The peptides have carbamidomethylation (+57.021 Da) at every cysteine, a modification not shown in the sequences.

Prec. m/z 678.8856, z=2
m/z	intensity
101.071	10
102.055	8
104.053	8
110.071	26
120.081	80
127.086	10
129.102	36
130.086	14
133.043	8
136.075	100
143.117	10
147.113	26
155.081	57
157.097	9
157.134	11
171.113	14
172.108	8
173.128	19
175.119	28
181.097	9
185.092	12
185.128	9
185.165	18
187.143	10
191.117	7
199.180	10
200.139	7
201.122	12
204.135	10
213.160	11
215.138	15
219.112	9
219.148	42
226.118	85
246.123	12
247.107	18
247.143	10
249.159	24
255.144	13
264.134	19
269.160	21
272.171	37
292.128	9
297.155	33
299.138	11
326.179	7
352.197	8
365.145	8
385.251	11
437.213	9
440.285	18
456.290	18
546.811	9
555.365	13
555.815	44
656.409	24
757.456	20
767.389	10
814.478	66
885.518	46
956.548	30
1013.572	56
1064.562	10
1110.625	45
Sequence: FVPGAAGTTVAIPR
Reliability: almost certain
Mods: none
Chemical formula: C62H101N17O17
Theoretical neutral mass: 1355.7561 Da
Matched intensity: 61%
Backbone bonds with an ion: 12 of 13
Peaks accounted for:
101.071	10	n/a
102.055	8	n/a
104.053	8	n/a
110.071	26	n/a
120.081	80	Imm-F
127.086	10	internal PG-CO
129.102	36	n/a
130.086	14	n/a
133.043	8	n/a
136.075	100	n/a
143.117	10	internal VA-CO
147.113	26	n/a
155.081	57	internal PG
157.097	9	n/a
157.134	11	internal AI-CO
171.113	14	internal VA
172.108	8	n/a
173.128	19	internal TV-CO
175.119	28	y1
181.097	9	n/a
185.092	12	n/a
185.128	9	internal AI
185.165	18	n/a
187.143	10	n/a
191.117	7	n/a
199.180	10	n/a
200.139	7	n/a
201.122	12	internal TV
204.135	10	n/a
213.160	11	n/a
215.138	15	n/a
219.112	9	n/a
219.148	42	a2
226.118	85	internal PGA
246.123	12	n/a
247.107	18	n/a
247.143	10	b2
249.159	24	n/a
255.144	13	y2-NH3
264.134	19	n/a
269.160	21	n/a
272.171	37	y2
292.128	9	n/a
297.155	33	internal PGAA
299.138	11	n/a
326.179	7	n/a
352.197	8	n/a
365.145	8	n/a
385.251	11	y3
437.213	9	n/a
440.285	18	n/a
456.290	18	y4
546.811	9	y12-H2O++
555.365	13	y5
555.815	44	y12++
656.409	24	y6
757.456	20	y7
767.389	10	n/a
814.478	66	y8
885.518	46	y9
956.548	30	y10
1013.572	56	y11
1064.562	10	n/a
1110.625	45	y12

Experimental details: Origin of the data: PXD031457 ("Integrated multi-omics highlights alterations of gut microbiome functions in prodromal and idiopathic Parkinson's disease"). Sample conditions: organism: human gut metagenome; material: feces. The protease used was trypsin. Mass spectrometer used: Q Exactive HF.